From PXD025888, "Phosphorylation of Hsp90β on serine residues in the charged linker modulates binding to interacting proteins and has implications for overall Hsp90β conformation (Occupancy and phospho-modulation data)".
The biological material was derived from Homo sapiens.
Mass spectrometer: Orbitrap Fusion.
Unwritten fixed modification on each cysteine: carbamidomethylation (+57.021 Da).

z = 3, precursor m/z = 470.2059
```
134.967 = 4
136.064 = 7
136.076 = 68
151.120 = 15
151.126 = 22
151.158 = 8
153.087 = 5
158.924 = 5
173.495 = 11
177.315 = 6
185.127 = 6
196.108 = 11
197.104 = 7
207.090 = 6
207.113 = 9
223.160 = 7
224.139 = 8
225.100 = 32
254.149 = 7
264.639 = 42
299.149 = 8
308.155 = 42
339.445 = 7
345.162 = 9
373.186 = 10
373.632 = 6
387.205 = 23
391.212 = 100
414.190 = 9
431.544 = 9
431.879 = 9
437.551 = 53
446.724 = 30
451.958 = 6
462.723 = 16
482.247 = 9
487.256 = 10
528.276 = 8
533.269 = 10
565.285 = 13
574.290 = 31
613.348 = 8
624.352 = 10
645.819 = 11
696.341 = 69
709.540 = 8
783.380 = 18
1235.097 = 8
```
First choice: YGR[+10.0083]PPDSHHS[+79.9663]R[+10.0083]
Match confidence: 99%
Mods: a heavy SILAC label on R3, phosphorylation on S10 and a heavy SILAC label on R11; Molecular formula: C43[13C]12H82N13[15N]8O20P; Error: +0.8 ppm; Protein: Serine/arginine-rich splicing factor 2 (SRSF2, Q01130); Position in protein: 92-102; Measured neutral mass: 1407.596 Da; Order not shown by the fragments: Y1-R3, P4-D6, H8-S10
Identified fragments:
| m/z | ion |
|---|---|
| 185.127 | y1 |
| 387.205 | b3 |
| 696.341 | b6 |
| 783.380 | b7 |
| 254.149 | y2-H3PO4 |
| 391.212 | y3-H3PO4 |
| 196.108 | y3-H3PO4(2+) |
| 528.276 | y4-H3PO4 |
| 264.639 | y4-H3PO4(2+) |
| 308.155 | y5-H3PO4(2+) |
| 414.190 | y7-H3PO4(2+) |
| 462.723 | y8-H3PO4(2+) |
| 574.290 | y10-H3PO4(2+) |
| 437.551 | parent-H3PO4(3+) |
| 197.104 | int. SH-CO |
| 207.090 | int. SH-H2O |
| 224.139 | int. GR[+10.0083] |
| 225.100 | int. SH |
| 136.076 | imm Y |